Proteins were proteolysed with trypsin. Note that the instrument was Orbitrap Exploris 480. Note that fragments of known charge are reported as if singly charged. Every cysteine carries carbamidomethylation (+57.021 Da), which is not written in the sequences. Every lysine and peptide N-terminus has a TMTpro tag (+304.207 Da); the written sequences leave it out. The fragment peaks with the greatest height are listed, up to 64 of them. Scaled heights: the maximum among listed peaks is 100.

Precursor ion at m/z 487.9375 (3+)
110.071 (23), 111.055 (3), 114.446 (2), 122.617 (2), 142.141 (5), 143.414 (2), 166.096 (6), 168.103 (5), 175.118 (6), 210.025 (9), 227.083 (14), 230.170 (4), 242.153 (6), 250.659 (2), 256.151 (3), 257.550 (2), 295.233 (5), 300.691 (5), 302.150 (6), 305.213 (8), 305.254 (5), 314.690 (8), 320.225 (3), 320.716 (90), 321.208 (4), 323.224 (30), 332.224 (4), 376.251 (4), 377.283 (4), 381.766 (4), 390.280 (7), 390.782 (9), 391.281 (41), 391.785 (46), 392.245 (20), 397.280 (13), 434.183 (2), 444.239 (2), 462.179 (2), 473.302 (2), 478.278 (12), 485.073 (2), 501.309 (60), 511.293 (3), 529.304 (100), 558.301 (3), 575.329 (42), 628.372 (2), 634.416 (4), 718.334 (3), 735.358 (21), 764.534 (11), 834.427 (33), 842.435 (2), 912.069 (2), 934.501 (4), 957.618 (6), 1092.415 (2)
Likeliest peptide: SHVVCPGFVR
Est. probability: 99%
Modifications: only the fixed ones; Chemical formula: C59[13C]7H105N17[15N]2O16S; Precursor error: +1.6 ppm; Neutral mass: 1460.791 Da; Order not shown by the fragments: G7-V9
What each peak is: 110.071 is imm H, 175.118 is y1, 256.151 is b2-H2O++, 302.150 is internal PGF, 305.213 is cleaved tag, 314.690 is b3++, 392.245 is b1, 444.239 is b5++, 462.179 is internal CPGF, 478.278 is y4, 501.309 is a2, 511.293 is b2-H2O, 529.304 is b2, 558.301 is y5-NH3, 575.329 is y5, 628.372 is b3, 718.334 is y6-NH3, 735.358 is y6, 834.427 is y7